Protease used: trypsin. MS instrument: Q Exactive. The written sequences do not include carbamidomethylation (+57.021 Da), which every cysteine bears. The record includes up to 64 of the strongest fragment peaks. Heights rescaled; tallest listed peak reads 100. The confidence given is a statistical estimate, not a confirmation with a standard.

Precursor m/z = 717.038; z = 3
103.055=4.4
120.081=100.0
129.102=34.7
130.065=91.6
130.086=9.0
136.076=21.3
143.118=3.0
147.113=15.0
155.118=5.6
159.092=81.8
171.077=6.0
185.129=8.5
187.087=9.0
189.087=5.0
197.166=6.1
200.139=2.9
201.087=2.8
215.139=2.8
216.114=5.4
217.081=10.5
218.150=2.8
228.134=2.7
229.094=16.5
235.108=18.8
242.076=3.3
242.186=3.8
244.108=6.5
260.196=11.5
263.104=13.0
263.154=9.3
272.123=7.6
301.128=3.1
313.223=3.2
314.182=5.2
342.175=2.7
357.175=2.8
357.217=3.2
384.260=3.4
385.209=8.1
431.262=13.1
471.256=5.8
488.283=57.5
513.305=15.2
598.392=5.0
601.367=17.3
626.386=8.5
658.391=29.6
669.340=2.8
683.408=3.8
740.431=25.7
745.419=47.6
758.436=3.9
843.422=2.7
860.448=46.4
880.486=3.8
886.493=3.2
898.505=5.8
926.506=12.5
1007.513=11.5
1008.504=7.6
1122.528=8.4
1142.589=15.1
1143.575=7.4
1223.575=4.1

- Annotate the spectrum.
  147.113 [y1 +K] | 260.196 [y2 +L] | 431.262 [y4 +GN] | 488.283 [y5 +G] | 601.367 [y6 +L] | 658.391 [y7 +G] | 745.419 [y8 +S] | 860.448 [y9 +D] | 1007.513 [y10 +F] | 242.186 [b2 +KL] | 313.223 [b3 +A] | 384.260 [b4 +A] | 513.305 [b5 +E] | 626.386 [b6 +L] | 683.408 [b7 +G] | 740.431 [b8 +G] | 926.506 [b9 +W] | 1142.589 [b11 +TD] | 129.102 [y1-H2O] | 130.086 [y1-NH3] | 357.217 [y3-NH3] | 471.256 [y5-NH3] | 843.422 [y9-NH3] | 598.392 [a6] | 185.129 [internal LA] | 189.087 [internal TD-CO] | 200.139 [internal NL-CO] | 201.087 [internal AE] | 216.114 [internal GW-CO] | 217.081 [internal TD] | 228.134 [internal NL] | 229.094 [internal GGN] | 235.108 [internal DF-CO] | 244.108 [internal GW] | 263.104 [internal DF] | 272.123 [internal AAE] | 301.128 [internal GGW] | 342.175 [internal LGGN] | 357.175 [internal ELGG] | 385.209 [internal LAAE] | 120.081 [immonium F] | 159.092 [immonium W]

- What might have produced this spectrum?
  {"KLAAELGGWTDFDSGLGGNLK": "99%"}

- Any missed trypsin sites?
  The chain stayed uncut after K1, which makes 1.

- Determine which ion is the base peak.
  The ion immonium F accounts for m/z 120.081: the immonium ion of phenylalanine.

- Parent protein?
  Family 1 extracellular solute-binding protein (TPE_2451, S5ZWW4, Treponema pedis), residues 117 to 137.

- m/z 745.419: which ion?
  The peak at m/z 745.419 is the ion y8, which here means the last 8 residues (SGLGGNLK), charge 1+.